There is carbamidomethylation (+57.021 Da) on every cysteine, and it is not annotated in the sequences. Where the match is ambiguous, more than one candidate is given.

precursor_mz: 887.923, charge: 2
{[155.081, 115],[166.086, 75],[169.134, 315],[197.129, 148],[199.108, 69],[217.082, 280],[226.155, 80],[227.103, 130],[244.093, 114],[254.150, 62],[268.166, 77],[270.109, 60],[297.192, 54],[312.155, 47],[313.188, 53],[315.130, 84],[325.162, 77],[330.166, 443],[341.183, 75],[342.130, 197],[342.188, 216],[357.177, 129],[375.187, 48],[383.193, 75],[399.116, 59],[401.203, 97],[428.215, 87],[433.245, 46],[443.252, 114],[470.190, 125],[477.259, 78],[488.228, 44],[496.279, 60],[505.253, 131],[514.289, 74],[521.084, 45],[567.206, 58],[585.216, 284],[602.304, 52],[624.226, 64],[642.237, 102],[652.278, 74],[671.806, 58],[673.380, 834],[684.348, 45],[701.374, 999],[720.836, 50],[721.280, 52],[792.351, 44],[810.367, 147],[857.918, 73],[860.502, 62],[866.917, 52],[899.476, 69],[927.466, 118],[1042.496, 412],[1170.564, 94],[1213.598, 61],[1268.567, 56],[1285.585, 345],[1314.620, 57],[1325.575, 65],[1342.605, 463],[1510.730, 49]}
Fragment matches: b6 at 701.374 | a6 at 673.380 | b12 at 1342.605 | b9 at 1042.496 | b11 at 1285.585 | internal PEDQD at 585.216 | b3 at 342.188 | internal PED at 342.130 | b4 at 505.253 | internal PEDQ at 470.190 | b8 at 927.466 | internal PEDQDG at 642.237 | b10 at 1170.564 | a4 at 477.259 | internal PVA at 268.166 | b3-NH3 at 325.162 | y1 at 166.086 | a8 at 899.476 | b12-NH3 at 1325.575 | internal GPV at 254.150 | internal DGP at 270.109 | b12++ at 671.806 | b11-NH3 at 1268.567 | b5 at 602.304 | y4 at 433.245 | b6-NH3 at 684.348 | b4-NH3 at 488.228
Call: NARYPVPEDQDGPVAF
Posterior probability: 0.99
Modified residues: none
Elemental formula: C79H115N21O26
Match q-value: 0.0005
From protein: Beta carbonic anhydrase 1 (bca-1, Q22460)

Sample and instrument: The biological material was derived from Caenorhabditis elegans. Experimental condition: strain: syp-4::ha(ie29); gfp::cosa-1(meIs8); genotype: HA-tagged SYP-4, GFP-tagged COSA-1; material: meiotic nuclei from germline; time: young adult (48 hours after L1); medium: peptone-enriched nematode growth medium with E. coli OP50; treatment: bait: anti-HA antibody (SYP-4::HA); extract: anti-HA immunoprecipitation, in-gel digestion. The protease here was chymotrypsin.